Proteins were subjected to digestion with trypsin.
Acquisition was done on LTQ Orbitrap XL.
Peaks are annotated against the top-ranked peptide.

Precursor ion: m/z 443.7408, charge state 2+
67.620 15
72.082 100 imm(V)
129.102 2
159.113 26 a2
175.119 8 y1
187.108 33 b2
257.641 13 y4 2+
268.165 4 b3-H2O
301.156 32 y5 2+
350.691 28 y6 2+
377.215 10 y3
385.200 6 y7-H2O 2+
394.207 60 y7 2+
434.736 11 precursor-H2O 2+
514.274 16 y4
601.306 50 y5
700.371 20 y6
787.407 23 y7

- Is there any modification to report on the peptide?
  No, there is none to report.

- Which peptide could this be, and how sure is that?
  VSVSHTTR, 99%

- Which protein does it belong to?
  Guanylate kinase (gmk, Q88C87), residues 35 to 42.

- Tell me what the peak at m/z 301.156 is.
  The peak at m/z 301.156 is the ion y5 2+, which here means the last 5 residues (SHTTR), charge 2+.

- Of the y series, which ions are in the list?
  y1, y3, y4, y5, y6 and y7.

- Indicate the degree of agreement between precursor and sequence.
  theoretical_mz=443.7407; error=+0.2 ppm.